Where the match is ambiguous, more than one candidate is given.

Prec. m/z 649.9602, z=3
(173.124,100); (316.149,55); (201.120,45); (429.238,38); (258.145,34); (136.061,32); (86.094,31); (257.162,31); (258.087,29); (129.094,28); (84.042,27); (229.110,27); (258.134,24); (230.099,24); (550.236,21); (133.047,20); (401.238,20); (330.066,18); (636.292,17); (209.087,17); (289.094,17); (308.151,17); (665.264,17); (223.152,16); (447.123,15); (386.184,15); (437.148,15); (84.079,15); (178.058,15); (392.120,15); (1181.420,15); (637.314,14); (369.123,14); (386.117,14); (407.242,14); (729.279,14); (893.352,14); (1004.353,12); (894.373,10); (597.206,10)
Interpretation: TVDLIQPC[Carbamidomethyl]QNNDC[Carbamidomethyl]DQK, very likely, 90%
Modifications: carbamidomethylation on C8 and carbamidomethylation on C13
Mass error: +6.4 ppm
Intensity explained: 32%
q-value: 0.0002
Stretches of unproven order: T1-V2, I5-P7, C8-Q9, C13-K16
Fragment ions: b3 = 316.149; b2 = 201.120; b4 = 429.238; y2-NH3 = 258.145; immonium L/I = 86.094; y2-H2O = 257.162; y4 = 550.236; y5 = 665.264; y9 = 1181.420; y7 = 893.352

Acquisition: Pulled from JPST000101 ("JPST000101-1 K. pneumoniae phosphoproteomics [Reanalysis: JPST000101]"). The analysed material came from Klebsiella pneumoniae. Phosphoproteomics of bacteria using a phosphopeptide enrichment protocol designed to identify over 1000 phosphopeptides from a single bacterial sample, used to define serine/threonine phosphorylation motifs. The sample: extract: phosphopeptide enrichment. Digestion enzyme: trypsin. Mass spectrometer: TripleTOF 5600.